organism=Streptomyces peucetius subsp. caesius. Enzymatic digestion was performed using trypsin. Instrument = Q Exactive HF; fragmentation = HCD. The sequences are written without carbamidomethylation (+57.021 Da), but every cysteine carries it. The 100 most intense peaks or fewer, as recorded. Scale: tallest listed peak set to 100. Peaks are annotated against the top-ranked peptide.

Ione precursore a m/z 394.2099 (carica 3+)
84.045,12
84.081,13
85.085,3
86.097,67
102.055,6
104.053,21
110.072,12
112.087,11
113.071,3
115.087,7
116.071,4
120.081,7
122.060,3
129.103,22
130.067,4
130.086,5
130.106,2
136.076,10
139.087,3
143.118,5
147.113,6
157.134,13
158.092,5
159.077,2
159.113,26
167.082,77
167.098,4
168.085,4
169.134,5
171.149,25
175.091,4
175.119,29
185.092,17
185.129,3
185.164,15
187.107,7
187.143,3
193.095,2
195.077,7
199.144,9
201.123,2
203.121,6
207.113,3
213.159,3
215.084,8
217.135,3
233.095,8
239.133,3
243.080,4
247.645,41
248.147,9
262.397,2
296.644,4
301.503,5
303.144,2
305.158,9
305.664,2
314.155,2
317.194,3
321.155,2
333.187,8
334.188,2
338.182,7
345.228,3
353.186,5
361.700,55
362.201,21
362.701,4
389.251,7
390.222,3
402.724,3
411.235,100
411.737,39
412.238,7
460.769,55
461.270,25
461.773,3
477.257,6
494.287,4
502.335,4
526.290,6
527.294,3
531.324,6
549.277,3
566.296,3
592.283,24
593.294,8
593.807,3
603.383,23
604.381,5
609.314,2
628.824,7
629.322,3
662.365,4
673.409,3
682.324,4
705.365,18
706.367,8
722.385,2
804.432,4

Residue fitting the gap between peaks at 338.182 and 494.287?
The interval measures 156.105 and matches arginine (R), residue mass 156.101.

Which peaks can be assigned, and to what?
* 175.119 = y1
* 338.182 = y2
* 494.287 = y3
* 247.645 = y3++
* 609.314 = y4
* 305.158 = y4++
* 361.700 = y5++
* 411.235 = y6++
* 460.769 = y7++
* 526.290 = y8++
* 158.092 = y1-NH3
* 321.155 = y2-NH3
* 477.257 = y3-NH3
* 239.133 = y3-NH3++
* 592.283 = y4-NH3
* 296.644 = y4-NH3++
* 705.365 = y5-NH3
* 353.186 = y5-NH3++
* 804.432 = y6-NH3
* 402.724 = y6-NH3++
* 243.080 = b2-H2O
* 102.055 = a1
* 233.095 = a2
* 171.149 = internal-VV-CO
* 185.164 = internal-VI-CO
* 199.144 = internal-VV
* 213.159 = internal-VI
* 84.045 = Imm-E-H2O
* 86.097 = Imm-L/I
* 104.053 = Imm-M
* 112.087 = Imm-R-NH3
* 136.076 = Imm-Y
* 248.147 = y3++ 13C
* 362.201 = y5++ 13C
* 362.701 = y5++ 13C2
* 411.737 = y6++ 13C
* 412.238 = y6++ 13C2
* 461.270 = y7++ 13C
* 461.773 = y7++ 13C2
* 706.367 = y5-NH3 13C

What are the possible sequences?
#1 EMVVIDRYR | secure, 99%

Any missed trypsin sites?
Cleavage did not occur after R7; the total is 1.